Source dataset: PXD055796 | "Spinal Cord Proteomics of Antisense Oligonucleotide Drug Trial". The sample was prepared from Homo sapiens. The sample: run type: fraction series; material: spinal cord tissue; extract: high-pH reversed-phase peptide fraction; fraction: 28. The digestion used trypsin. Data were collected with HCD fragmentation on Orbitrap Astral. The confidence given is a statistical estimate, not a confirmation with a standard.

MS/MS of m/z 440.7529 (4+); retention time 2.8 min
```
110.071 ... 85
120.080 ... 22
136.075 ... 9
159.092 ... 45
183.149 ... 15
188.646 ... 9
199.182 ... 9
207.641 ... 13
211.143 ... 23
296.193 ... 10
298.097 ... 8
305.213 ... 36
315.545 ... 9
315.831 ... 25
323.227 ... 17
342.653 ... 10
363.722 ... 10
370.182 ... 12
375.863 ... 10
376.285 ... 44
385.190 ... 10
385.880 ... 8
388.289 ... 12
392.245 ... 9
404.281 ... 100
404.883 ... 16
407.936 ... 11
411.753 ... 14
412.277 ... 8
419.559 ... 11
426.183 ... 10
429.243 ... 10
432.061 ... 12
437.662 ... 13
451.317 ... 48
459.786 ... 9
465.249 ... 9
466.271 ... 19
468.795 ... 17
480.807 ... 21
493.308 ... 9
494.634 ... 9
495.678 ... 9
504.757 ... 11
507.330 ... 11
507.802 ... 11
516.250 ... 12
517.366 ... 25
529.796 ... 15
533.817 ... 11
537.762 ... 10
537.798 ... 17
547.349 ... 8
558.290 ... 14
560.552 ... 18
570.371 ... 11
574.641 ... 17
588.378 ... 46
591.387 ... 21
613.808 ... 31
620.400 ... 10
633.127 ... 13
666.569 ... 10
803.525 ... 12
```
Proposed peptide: (+304.21)-VIQWCTHHK(+304.21) - 99%
PTMs: a TMTpro tag on the N-terminus and a TMTpro tag on K9; Intensity explained: 43%; Cleavages seen: 6 of 8; From protein: S-phase kinase-associated protein 1 (SKP1, P63208); Precursor neutral mass: 1758.982 Da
Fragment assignments: 451.317 y1+, 588.378 y2+, 465.249 y5++, 558.290 y6++, 404.281 b1+, 517.366 b2+, 570.371 y2-H2O+, 613.808 y7-NH3++, 376.285 a1+, 110.071 Imm-H, 159.092 Imm-W, 305.213 whole tag